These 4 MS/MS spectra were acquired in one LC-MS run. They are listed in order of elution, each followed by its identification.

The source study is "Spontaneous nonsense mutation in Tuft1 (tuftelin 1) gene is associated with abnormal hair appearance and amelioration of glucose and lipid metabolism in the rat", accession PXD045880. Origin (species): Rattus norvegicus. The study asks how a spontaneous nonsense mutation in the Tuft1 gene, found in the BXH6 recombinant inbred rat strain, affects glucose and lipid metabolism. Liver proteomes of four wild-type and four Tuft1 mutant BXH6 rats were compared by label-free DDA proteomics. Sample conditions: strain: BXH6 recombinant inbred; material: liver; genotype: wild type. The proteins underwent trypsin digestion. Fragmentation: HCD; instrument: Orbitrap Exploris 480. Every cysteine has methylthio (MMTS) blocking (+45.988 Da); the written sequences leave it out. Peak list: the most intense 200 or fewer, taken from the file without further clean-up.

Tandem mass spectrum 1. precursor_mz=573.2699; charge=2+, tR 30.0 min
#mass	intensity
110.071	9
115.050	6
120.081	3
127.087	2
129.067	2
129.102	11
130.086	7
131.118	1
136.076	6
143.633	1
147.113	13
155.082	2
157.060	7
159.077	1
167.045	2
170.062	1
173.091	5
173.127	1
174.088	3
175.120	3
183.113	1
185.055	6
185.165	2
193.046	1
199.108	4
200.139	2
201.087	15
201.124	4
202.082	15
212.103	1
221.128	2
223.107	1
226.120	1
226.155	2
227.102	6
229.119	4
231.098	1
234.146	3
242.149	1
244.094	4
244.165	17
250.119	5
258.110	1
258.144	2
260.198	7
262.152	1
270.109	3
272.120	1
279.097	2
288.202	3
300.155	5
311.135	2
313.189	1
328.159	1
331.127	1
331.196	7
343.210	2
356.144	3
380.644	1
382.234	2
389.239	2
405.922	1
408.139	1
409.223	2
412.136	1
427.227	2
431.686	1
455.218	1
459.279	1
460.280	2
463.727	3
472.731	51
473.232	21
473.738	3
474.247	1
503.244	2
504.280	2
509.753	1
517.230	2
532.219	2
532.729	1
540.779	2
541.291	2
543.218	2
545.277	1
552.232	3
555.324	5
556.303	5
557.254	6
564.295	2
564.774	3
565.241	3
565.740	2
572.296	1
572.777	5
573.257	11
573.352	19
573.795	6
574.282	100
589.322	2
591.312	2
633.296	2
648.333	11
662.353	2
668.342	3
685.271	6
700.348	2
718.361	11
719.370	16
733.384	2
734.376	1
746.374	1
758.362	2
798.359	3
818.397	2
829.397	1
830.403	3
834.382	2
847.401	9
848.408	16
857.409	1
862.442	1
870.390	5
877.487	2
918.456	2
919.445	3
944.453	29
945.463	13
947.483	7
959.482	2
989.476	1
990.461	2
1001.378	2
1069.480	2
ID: SNPEEEAELK, probability 0.99
Peaks accounted for:
m/z 129.102: y1-H2O+
m/z 130.086: y1-NH3+
m/z 147.113: y1+
m/z 174.088: a2+
m/z 185.055: b2-NH3+
m/z 202.082: b2+
m/z 260.198: y2+
m/z 356.144: internal-PEE
m/z 389.239: y3+
m/z 460.280: y4+
m/z 463.727: y8-H2O++
m/z 472.731: y8++
m/z 473.232: y8++ iso1
m/z 473.738: y8++ iso2
m/z 589.322: y5+
m/z 685.271: internal-PEEEAE
m/z 700.348: y6-H2O+
m/z 718.361: y6+
m/z 829.397: y7-H2O+
m/z 847.401: y7+
m/z 944.453: y8+
m/z 945.463: y8+ iso1

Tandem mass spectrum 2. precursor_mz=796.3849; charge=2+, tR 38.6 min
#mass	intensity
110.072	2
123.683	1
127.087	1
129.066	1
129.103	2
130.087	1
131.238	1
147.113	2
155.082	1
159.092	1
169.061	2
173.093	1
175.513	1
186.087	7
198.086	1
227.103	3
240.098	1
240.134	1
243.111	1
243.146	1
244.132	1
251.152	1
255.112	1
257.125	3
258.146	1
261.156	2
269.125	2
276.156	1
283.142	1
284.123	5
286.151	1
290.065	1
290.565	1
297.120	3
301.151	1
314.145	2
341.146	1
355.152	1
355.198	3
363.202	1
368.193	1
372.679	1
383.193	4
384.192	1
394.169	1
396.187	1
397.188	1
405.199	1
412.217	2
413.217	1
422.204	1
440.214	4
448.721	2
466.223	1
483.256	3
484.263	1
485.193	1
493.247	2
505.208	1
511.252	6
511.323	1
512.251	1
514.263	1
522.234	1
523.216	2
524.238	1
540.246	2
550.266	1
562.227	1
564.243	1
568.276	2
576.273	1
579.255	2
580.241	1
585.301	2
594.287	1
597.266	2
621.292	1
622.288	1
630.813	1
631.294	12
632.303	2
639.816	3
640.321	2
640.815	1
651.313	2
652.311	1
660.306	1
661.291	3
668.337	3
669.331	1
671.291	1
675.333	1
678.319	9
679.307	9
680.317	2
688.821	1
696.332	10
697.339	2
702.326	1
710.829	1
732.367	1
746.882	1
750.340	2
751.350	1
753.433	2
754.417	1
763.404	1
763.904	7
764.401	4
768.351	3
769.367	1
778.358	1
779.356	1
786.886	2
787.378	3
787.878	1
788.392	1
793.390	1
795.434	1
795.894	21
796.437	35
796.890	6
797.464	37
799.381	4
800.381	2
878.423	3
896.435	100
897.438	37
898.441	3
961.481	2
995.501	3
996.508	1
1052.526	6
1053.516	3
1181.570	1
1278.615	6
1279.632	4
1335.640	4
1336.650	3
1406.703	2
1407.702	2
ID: GQAGPEGVPPAPEEEK, probability 0.99
Peaks accounted for:
m/z 127.087: internal-GP-CO
m/z 129.066: internal-AG
m/z 129.103: y1-H2O+
m/z 130.087: y1-NH3+
m/z 147.113: y1+
m/z 155.082: internal-GP
m/z 169.061: b2-NH3+
m/z 186.087: b2+
m/z 227.103: internal-PE
m/z 240.098: b3-NH3+
m/z 257.125: b3+
m/z 258.146: y2-H2O+
m/z 276.156: y2+
m/z 284.123: internal-GPE
m/z 286.151: a4+
m/z 297.120: b4-NH3+
m/z 314.145: b4+
m/z 341.146: internal-GPEG
m/z 363.202: internal-PPAP
m/z 383.193: internal-PEGV
m/z 394.169: b5-NH3+
m/z 405.199: y3+
m/z 440.214: y8-NH3++
m/z 448.721: y8++
m/z 522.234: b6-H2O+
m/z 523.216: b6-NH3+
m/z 524.238: internal-PAPEE
m/z 540.246: b6+
m/z 579.255: b7-H2O+
m/z 580.241: b7-NH3+
m/z 597.266: b7+
m/z 621.292: internal-PPAPEE
m/z 630.813: y12-H2O++
m/z 631.294: y5+
m/z 639.816: y12++
m/z 640.321: y12++ iso1
m/z 668.337: y13++
m/z 678.319: b8-H2O+
m/z 679.307: b8-NH3+
m/z 696.332: b8+
m/z 697.339: b8+ iso1
m/z 702.326: y6+
m/z 787.378: parent-H2O++
m/z 787.878: parent-H2O++ iso1
m/z 793.390: b9+
m/z 799.381: y7+
m/z 800.381: y7+ iso1
m/z 878.423: y8-H2O+
m/z 896.435: y8+
m/z 897.438: y8+ iso1
m/z 898.441: y8+ iso2
m/z 961.481: b11+
m/z 995.501: y9+
m/z 996.508: y9+ iso1
m/z 1052.526: y10+
m/z 1181.570: y11+
m/z 1278.615: y12+
m/z 1335.640: y13+
m/z 1336.650: y13+ iso1
m/z 1406.703: y14+
m/z 1407.702: y14+ iso1

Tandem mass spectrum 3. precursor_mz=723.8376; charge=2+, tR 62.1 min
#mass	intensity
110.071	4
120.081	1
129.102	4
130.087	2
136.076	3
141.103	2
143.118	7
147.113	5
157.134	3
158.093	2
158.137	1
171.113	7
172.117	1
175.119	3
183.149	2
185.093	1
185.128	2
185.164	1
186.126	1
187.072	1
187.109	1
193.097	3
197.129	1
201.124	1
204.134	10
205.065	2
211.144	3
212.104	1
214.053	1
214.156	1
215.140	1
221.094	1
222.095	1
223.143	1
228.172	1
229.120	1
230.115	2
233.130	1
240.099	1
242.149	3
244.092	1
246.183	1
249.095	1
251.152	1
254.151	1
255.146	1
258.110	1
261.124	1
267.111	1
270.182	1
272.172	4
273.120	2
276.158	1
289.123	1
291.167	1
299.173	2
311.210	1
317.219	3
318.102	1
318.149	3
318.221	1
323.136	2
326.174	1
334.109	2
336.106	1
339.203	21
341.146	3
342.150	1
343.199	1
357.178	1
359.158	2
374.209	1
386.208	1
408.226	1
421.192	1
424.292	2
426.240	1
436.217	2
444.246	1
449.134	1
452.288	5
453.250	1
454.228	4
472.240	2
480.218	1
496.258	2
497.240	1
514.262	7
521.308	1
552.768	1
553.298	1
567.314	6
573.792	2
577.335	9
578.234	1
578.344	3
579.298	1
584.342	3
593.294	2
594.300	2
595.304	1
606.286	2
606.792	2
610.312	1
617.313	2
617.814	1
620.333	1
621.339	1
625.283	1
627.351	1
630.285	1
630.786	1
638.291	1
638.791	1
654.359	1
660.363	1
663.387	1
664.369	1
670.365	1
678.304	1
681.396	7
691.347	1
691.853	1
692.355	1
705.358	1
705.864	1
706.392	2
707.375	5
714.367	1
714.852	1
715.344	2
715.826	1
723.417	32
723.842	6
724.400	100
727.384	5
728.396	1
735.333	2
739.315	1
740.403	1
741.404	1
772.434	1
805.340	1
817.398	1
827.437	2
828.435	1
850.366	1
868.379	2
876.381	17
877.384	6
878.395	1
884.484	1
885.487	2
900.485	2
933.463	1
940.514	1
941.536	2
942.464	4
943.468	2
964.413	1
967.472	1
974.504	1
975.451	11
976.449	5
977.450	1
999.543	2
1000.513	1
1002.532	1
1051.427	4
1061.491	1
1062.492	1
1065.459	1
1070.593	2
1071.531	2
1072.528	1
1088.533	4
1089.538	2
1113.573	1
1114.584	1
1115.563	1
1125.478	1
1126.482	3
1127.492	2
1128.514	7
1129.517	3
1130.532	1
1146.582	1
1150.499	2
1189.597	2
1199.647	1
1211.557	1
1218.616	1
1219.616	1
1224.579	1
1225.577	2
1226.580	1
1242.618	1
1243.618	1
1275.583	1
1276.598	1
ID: GIM[+15.9949]GEDSYPYIGK picked at isotope +1, probability 0.90
Peaks accounted for:
m/z 129.102: y1-H2O+
m/z 130.087: y1-NH3+
m/z 136.076: immonium Y
m/z 143.118: a2+
m/z 147.113: y1+
m/z 171.113: b2+
m/z 172.117: b2+ iso1
m/z 187.109: y2-NH3+
m/z 204.134: y2+
m/z 254.151: b3-CH4SO+
m/z 317.219: y3+
m/z 318.149: b3+
m/z 318.221: y3+ iso1
m/z 334.109: internal-M[+15.9949]GE
m/z 374.209: internal-PYI
m/z 449.134: internal-M[+15.9949]GED
m/z 577.335: y5+
m/z 578.344: y5+ iso1
m/z 606.286: y11-CH4SO++
m/z 606.792: y11-CH4SO++ iso1
m/z 638.291: y11++
m/z 638.791: y11++ iso1
m/z 740.403: y6+
m/z 741.404: y6+ iso1
m/z 805.340: b8-CH4SO+
m/z 827.437: y7+
m/z 828.435: y7+ iso1
m/z 942.464: y8+
m/z 943.468: y8+ iso1
m/z 1065.459: b10-CH4SO+
m/z 1128.514: y10+
m/z 1129.517: y10+ iso1
m/z 1211.557: y11-CH4SO+

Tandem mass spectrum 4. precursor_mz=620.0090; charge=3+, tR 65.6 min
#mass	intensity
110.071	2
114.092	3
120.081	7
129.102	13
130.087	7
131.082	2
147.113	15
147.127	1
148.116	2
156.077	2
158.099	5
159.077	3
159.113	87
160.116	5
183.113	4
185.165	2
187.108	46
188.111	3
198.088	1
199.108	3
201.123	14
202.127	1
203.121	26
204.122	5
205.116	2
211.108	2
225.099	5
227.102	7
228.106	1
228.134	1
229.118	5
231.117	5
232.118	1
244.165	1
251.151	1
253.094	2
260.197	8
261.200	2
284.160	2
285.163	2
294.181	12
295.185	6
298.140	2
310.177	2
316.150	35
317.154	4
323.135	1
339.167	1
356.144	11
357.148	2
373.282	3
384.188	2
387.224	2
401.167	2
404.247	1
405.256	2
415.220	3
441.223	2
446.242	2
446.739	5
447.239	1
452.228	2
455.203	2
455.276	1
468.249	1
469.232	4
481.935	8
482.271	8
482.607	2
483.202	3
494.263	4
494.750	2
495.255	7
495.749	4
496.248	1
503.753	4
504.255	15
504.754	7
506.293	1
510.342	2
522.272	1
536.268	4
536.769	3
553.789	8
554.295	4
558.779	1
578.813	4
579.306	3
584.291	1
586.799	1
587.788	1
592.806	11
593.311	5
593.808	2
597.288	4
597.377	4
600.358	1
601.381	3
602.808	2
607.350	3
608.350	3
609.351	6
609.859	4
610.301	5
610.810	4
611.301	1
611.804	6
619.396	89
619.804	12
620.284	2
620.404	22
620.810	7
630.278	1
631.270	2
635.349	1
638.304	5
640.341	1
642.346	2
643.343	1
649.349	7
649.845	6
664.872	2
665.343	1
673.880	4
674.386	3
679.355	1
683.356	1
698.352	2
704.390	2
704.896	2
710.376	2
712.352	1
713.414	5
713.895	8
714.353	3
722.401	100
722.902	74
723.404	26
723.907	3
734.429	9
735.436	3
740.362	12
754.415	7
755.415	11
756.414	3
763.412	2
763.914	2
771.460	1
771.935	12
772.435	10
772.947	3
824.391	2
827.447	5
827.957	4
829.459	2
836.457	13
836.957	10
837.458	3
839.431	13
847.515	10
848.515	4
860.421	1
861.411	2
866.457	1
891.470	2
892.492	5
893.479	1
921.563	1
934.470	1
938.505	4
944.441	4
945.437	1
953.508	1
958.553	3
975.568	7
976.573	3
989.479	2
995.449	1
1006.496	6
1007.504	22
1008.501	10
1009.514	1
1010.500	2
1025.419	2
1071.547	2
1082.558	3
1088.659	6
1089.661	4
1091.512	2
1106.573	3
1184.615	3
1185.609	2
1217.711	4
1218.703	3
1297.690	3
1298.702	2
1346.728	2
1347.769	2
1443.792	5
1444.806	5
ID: SVEVPEELQLHSHLLK, probability 0.99
Peaks accounted for:
m/z 110.071: immonium H
m/z 129.102: y1-H2O+
m/z 130.087: y1-NH3+
m/z 147.113: y1+
m/z 148.116: y1+ iso1
m/z 159.113: a2+
m/z 160.116: a2+ iso1
m/z 187.108: b2+
m/z 188.111: b2+ iso1
m/z 199.108: internal-PE-CO
m/z 201.123: internal-VE-CO
m/z 202.127: internal-VE-CO iso1
m/z 211.108: internal-VE-H2O
m/z 225.099: internal-HS
m/z 227.102: internal-PE
m/z 228.106: internal-PE iso1
m/z 229.118: internal-VE
m/z 251.151: internal-LH
m/z 260.197: y2+
m/z 261.200: y2+ iso1
m/z 298.140: b3-H2O+
m/z 316.150: b3+
m/z 317.154: b3+ iso1
m/z 356.144: internal-PEE
m/z 357.148: internal-PEE iso1
m/z 373.282: y3+
m/z 387.224: a4+
m/z 415.220: b4+
m/z 469.232: internal-PEEL
m/z 494.263: b5-H2O+
m/z 510.342: y4+
m/z 597.288: internal-PEELQ
m/z 597.377: y5+
m/z 600.358: y10-H2O++
m/z 609.351: y10++
m/z 664.872: y11-H2O++
m/z 673.880: y11++
m/z 674.386: y11++ iso1
m/z 710.376: internal-PEELQL
m/z 713.895: y12-NH3++
m/z 722.401: y12++
m/z 722.902: y12++ iso1
m/z 723.404: y12++ iso2
m/z 723.907: y12++ iso3
m/z 734.429: y6+
m/z 735.436: y6+ iso1
m/z 763.412: y13-NH3++
m/z 763.914: y13-NH3++ iso1
m/z 771.935: y13++
m/z 772.435: y13++ iso1
m/z 827.447: y14-H2O++
m/z 836.457: y14++
m/z 836.957: y14++ iso1
m/z 837.458: y14++ iso2
m/z 847.515: y7+
m/z 848.515: y7+ iso1
m/z 958.553: y8-NH3+
m/z 975.568: y8+
m/z 976.573: y8+ iso1
m/z 1088.659: y9+
m/z 1089.661: y9+ iso1
m/z 1106.573: b10-H2O+
m/z 1217.711: y10+
m/z 1346.728: y11+
m/z 1443.792: y12+
m/z 1444.806: y12+ iso1
Likely co-fragmented peptide: GTGSVVGELMYK (2+), giving b2+ 159.077, y2+ 310.177, y6+ 740.362, y7+ 839.431, y8+ 938.505, y10+ 1082.558